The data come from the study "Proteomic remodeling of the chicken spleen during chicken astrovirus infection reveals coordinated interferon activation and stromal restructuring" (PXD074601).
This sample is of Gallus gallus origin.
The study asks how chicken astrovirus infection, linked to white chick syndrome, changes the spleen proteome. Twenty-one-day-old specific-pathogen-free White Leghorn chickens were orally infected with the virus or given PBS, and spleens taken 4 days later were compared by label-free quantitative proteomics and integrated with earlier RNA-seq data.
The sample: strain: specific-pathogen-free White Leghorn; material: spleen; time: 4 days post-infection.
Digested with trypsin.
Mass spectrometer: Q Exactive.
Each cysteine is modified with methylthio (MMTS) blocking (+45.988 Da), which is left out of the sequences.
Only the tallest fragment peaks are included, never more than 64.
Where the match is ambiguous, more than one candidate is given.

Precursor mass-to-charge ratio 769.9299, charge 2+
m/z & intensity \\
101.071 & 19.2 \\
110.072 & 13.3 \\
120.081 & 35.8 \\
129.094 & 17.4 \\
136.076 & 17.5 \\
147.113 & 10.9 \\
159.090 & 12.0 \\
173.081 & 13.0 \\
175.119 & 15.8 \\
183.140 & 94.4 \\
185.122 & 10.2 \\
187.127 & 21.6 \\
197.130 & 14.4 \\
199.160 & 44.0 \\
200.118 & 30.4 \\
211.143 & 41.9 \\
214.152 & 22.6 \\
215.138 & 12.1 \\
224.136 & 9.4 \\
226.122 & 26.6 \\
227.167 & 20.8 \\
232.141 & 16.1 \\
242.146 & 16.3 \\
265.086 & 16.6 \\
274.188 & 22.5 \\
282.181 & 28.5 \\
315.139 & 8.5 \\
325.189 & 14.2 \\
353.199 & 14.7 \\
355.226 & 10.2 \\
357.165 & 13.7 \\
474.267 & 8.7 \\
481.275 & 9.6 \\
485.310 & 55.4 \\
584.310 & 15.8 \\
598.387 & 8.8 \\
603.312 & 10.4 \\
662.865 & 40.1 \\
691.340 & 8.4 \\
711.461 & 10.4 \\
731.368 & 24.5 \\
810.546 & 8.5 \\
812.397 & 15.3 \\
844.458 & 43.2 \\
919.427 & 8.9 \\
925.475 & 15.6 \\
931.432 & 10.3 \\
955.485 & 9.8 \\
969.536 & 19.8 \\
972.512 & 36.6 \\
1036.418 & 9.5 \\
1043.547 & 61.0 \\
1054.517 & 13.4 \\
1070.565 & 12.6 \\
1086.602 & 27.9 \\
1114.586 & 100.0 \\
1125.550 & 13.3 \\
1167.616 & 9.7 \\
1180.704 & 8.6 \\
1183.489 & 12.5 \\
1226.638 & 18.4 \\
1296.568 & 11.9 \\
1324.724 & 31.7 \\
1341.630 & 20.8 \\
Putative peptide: LTPIAAQLQELEGR
Certainty: 99%
Modifications: none; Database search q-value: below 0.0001; Protein match: Cytochrome P450 family 20 subfamily A member 1 (CYP20A1, A0A8V0ZNJ0); Taxon: Gallus gallus; Neutral mass: 1537.845 Da; Residues the ladder does not order: L1-T2, P3-I4, L11-E12
What each peak is:
175.119  y1
232.141  y2
474.267  y4
603.312  y5
731.368  y6
844.458  y7
972.512  y8
1043.547  y9
1114.586  y10
1324.724  y12
662.865  y12²⁺
215.138  b2
955.485  y8-NH3
197.130  b2-H2O
282.181  int PIA
481.275  int PIAAQ
101.071  imm. Q
Looks chimeric with: AQDTAELFFEDVR, charge 2, m/z 770.87; its peaks: y2 274.188, y6 812.397, y7 925.475, y8 1054.517, y11 1341.630